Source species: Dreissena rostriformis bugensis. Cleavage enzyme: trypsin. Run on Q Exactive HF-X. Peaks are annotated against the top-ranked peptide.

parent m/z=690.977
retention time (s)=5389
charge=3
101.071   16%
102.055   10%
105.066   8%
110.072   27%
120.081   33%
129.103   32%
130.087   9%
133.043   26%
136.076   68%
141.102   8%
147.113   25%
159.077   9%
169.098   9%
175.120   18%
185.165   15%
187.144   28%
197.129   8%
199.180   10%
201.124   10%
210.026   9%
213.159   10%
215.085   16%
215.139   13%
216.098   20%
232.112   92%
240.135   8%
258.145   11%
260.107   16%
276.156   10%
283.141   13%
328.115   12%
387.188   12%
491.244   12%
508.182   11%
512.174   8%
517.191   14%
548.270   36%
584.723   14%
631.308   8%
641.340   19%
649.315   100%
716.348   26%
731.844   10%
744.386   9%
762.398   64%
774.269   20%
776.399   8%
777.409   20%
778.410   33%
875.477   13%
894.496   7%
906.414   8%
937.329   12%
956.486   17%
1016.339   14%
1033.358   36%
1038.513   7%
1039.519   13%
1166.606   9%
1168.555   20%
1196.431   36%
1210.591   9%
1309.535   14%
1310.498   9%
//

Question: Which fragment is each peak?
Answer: 147.113 is y1 +K; 276.156 is y2 +E; 491.244 is y4 +SQ; 548.270 is y5 +G; 649.315 is y6 +T; 762.398 is y7 +L; 875.477 is y8 +L; 1210.591 is y11 +GDY; 731.844 is y13²⁺ +HD; 906.414 is y16²⁺ +DFS; 260.107 is b2 +C[+57.0215]V; 1033.358 is b9; 517.191 is b9²⁺; 1196.431 is b10 +Y; 1309.535 is b11 +L; 129.103 is y1-H2O; 130.087 is y1-NH3; 258.145 is y2-H2O; 387.188 is y3-NH3; 631.308 is y6-H2O; 744.386 is y7-H2O; 508.182 is b9-H2O²⁺; 133.043 is a1; 232.112 is a2; 159.077 is internal TG; 187.144 is internal LT-CO; 197.129 is internal LT-H2O; 215.139 is internal LT; 216.098 is internal SQ; 101.071 is immonium Q; 102.055 is immonium E; 110.072 is immonium H; 120.081 is immonium F; 136.076 is immonium Y

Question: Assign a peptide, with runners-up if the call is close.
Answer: C[+57.0215]VDFSHDGDYLLTGSQEK, probability 0.99

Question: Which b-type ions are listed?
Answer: b2, b9, b10 and b11.

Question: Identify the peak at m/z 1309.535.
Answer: Ion b11 is the peak at m/z 1309.535: the first 11 residues (CVDFSHDGDYL), charge 1+.

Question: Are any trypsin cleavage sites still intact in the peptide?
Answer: Missed cleavages: none.